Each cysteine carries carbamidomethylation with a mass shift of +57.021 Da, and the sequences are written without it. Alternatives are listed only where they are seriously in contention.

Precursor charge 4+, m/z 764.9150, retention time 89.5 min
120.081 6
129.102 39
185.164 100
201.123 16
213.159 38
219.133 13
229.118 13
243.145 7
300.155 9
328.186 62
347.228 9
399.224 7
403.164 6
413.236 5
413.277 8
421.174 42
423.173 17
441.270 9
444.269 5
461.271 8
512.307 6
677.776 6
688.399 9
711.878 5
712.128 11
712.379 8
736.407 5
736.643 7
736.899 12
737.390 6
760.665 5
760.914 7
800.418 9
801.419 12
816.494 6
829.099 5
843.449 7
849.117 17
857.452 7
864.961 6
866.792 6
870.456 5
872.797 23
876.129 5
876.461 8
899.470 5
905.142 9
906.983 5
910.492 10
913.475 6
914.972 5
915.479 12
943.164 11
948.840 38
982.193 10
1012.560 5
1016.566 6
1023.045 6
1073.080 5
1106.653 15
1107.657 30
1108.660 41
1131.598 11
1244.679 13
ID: LVDLAGSEKVSKTGAEGAVLDEAKNINKSL (confidence 99%)
Theoretical neutral mass: 3055.6401 Da; Mass error: -3.0 ppm; Order not fixed by the main ion series: G6-V10, S11-K12, G14-E16, G17-A18, N25-I26, S29-L30
Fragment matches: y2 at 219.13; y3 at 347.23; y4 at 461.27; y6 at 688.40; y7 at 816.49; y8++ at 444.27; y9 at 1016.57; y10 at 1131.60; y11 at 1244.68; y14++ at 736.41; y17++ at 864.96; y18++ at 915.48; y20++ at 1023.05; y25+++ at 849.12; y26+++ at 872.80; y27+++ at 910.49; y28+++ at 948.84; y28++++ at 711.88; y29++++ at 736.64; b2 at 213.16; b3 at 328.19; b4 at 441.27; b5 at 512.31; b10 at 1012.56; b18++ at 857.45; b19++ at 906.98; y2-H2O at 201.12; a2 at 185.16; a4 at 413.28; precursor-NH3++++ at 760.67; DL internal at 229.12; KN internal at 243.15; DLA internal at 300.16; VDLA internal at 399.22; y28++++ M+1 at 712.13; y28++++ M+2 at 712.38; y29++++ M+1 at 736.90; precursor-NH3++++ M+1 at 760.91

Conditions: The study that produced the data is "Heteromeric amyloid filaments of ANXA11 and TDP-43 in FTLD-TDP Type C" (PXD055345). The sample was taken from Homo sapiens. The sample: material: prefrontal cortex, sarkosyl-insoluble filament extract; clinical group: FTLD-TDP type C; extract: sarkosyl-insoluble, chymotrypsin digest; fraction: 4. Enzyme used for proteolysis: chymotrypsin. Mass spectrometer: Q Exactive Plus. Fragmentation method: HCD.